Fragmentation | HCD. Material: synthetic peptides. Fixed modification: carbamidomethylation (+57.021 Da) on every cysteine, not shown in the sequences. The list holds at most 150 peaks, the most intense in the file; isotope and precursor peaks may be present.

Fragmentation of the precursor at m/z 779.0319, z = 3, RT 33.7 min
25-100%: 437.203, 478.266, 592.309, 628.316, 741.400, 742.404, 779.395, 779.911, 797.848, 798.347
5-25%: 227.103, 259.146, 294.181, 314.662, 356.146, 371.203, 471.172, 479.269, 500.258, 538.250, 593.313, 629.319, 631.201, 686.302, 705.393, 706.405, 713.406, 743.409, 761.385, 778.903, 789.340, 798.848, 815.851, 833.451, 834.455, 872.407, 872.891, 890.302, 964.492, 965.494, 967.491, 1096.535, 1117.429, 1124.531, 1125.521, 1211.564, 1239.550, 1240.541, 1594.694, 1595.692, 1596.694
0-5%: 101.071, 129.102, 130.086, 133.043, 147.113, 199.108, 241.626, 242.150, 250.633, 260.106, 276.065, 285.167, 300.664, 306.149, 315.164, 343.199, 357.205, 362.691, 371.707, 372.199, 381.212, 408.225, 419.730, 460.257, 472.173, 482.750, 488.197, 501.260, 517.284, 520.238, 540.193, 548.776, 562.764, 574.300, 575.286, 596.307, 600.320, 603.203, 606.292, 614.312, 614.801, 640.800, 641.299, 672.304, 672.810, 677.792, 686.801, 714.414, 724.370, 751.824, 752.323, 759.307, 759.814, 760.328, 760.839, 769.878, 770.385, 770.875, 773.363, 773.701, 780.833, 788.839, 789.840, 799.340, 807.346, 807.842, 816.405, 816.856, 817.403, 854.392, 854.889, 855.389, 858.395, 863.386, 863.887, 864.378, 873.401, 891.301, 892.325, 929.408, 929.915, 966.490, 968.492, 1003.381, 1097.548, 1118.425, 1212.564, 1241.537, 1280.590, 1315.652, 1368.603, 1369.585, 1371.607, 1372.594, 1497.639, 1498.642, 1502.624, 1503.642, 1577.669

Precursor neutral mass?
From (m/z − 1.00728) × 3 we get 2334.074 Da.

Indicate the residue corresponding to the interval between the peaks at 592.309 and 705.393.
Spacing 113.084 -> leucine or isoleucine (L/I), residue mass 113.084.

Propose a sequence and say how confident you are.
RQSQQLPEEDCMQLNPSFK (high, 99%)

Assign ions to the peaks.
ion	m/z
immonium Q	101.07
y(1)-H2O	129.10
y(1)-NH3	130.09
immonium C(cam)	133.04
y(1)	147.11
internal-PE-CO	199.11
internal-PE	227.10
b(4)-H2O^2	241.63
internal-QL	242.15
b(4)^2	250.63
internal-MQ	260.11
internal-DC	276.07
b(2)	285.17
y(2)	294.18
b(5)-NH3^2	306.15
b(5)^2	314.66
b(5)^2 13C	315.16
internal-PEE	356.15
b(6)-NH3^2	362.69
b(6)^2	371.20
b(6)^2 13C	371.71
b(3)	372.20
y(3)	381.21
y(7)-H2O^2	408.23
b(7)^2	419.73
y(4)-H2O	460.26
internal-PEED	471.17
internal-PEED 13C	472.17
y(4)	478.27
y(4) 13C	479.27
y(8)^2	482.75
b(4)	500.26
b(4) 13C	501.26
b(9)^2	548.78
y(9)^2	562.76
y(5)-H2O	574.30
y(5)-NH3	575.29
y(5)	592.31
y(5) 13C	593.31
a(5)	600.32
b(10)^2	606.29
b(5)	628.32
b(5) 13C	629.32
internal-PEEDC	631.20
b(11)-NH3^2	677.79
b(11)^2	686.30
b(11)^2 13C	686.80
y(6)	705.39
a(6)	713.41
a(6) 13C	714.41
b(6)-NH3	724.37
b(6)	741.40
b(6) 13C	742.40
b(6) 13C2	743.41
b(12)^2	751.82
b(12)^2 13C	752.32
precursor-NH3^3	773.36
precursor-NH3^3 13C	773.70
y(13)-H2O^2	788.84
y(13)-NH3^2	789.34
y(13)-NH3^2 13C	789.84
y(13)^2	797.85
y(13)^2 13C	798.35
y(13)^2 13C2	798.85
b(13)-NH3^2	807.35
b(13)-NH3^2 13C	807.84
b(13)^2	815.85
y(7)	833.45
y(7) 13C	834.46
y(14)^2	854.39
y(14)^2 13C	854.89
y(14)^2 13C2	855.39
b(14)-H2O^2	863.39
b(14)-NH3^2	863.89
b(15)^2	929.41
b(15)^2 13C	929.92
y(8)	964.49
y(8) 13C	965.49
y(8) 13C2	966.49
b(8)	967.49
b(8) 13C	968.49
b(9)	1096.54
b(9) 13C	1097.55
y(9)	1124.53
b(10)	1211.56
b(10) 13C	1212.56
y(10)	1239.55
y(11)	1368.60
b(11)	1371.61
y(12)	1497.64
y(12) 13C	1498.64
b(12)	1502.62
y(13)-NH3	1577.67
y(13)	1594.69
y(13) 13C	1595.69
y(13) 13C2	1596.69